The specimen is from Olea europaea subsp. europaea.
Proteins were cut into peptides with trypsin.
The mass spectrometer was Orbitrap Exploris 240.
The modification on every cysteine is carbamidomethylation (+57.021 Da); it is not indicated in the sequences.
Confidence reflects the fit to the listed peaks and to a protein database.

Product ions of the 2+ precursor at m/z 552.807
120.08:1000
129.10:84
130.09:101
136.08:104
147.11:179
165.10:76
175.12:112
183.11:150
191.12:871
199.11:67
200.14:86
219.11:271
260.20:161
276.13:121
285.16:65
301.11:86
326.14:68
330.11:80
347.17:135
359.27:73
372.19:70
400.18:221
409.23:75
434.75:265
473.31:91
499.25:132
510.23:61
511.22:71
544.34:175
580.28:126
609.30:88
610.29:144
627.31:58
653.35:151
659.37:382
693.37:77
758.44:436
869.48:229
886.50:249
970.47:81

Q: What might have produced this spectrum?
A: AFQVDANVIK 99%

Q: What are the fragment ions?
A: 120.08 Imm-F, 129.10 y1-18, 130.09 y1-17, 147.11 y1, 191.12 a2, 219.11 b2, 260.20 y2, 276.13 internal FQ, 285.16 internal ANV, 301.11 internal DAN, 347.17 b3, 359.27 y3, 400.18 internal VDAN, 434.75 y8-18^2+, 473.31 y4, 544.34 y5, 659.37 y6, 758.44 y7, 869.48 y8-17, 886.50 y8